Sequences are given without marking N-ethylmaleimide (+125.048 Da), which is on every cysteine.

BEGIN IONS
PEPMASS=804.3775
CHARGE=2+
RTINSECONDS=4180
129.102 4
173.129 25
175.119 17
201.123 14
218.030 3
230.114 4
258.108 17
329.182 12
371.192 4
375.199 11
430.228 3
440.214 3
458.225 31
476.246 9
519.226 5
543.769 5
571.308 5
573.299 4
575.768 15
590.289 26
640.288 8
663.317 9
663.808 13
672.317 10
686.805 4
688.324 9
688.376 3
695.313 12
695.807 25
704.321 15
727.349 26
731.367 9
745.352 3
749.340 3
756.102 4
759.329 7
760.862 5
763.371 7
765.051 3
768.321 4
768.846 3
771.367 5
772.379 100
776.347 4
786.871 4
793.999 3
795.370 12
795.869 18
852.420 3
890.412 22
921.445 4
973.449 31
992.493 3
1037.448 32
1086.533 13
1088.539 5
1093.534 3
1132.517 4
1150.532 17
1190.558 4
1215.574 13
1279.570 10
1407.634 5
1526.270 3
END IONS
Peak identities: 772.379 prec-CH4SO++ | 1037.448 y8 | 973.449 y8-CH4SO | 458.225 b4 | 727.349 y6 | 590.289 y5 | 173.129 a2 | 695.807 y11-NH3++ | 890.412 y7 | 795.869 prec-NH3++ | 258.108 internal QE | 175.119 y1 | 1150.532 y9 | 704.321 y11++ | 575.768 y9++ | 201.123 b2 | 1086.533 y9-CH4SO | 1215.574 y10-CH4SO | 329.182 b3 | 695.313 y11-H2O++ | 795.370 prec-H2O++ | 375.199 y3 | 1279.570 y10 | 672.317 y11-CH4SO++ | 476.246 y4 | 640.288 y10++ | 571.308 b5 | 760.862 y12++ | 519.226 y8++ | 543.769 y9-CH4SO++ | 1407.634 y11 | 1132.517 b9 | 371.192 internal LQE | 230.114 internal QE-CO | 440.214 b4-H2O | 430.228 a4
Assignment: SLQEIM[+15.9949]YHNTAER
Probability correct: 0.99
Mods: oxidation on M6; Elemental formula: C67H106N20O24S; Matched intensity: 81%; Species: Drosophila melanogaster; Measured neutral mass: 1606.740 Da

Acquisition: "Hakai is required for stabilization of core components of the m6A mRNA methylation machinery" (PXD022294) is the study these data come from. Origin (species): Drosophila melanogaster. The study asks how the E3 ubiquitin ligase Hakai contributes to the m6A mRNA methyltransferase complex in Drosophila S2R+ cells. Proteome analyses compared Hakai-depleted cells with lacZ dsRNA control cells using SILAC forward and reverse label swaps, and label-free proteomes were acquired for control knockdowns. Sample conditions: strain: S2R+; material: cells; genotype: control knockdown (lacZ dsRNA). The peptides result from digestion with trypsin. Precursors were fragmented using HCD; instrument: Q Exactive Plus.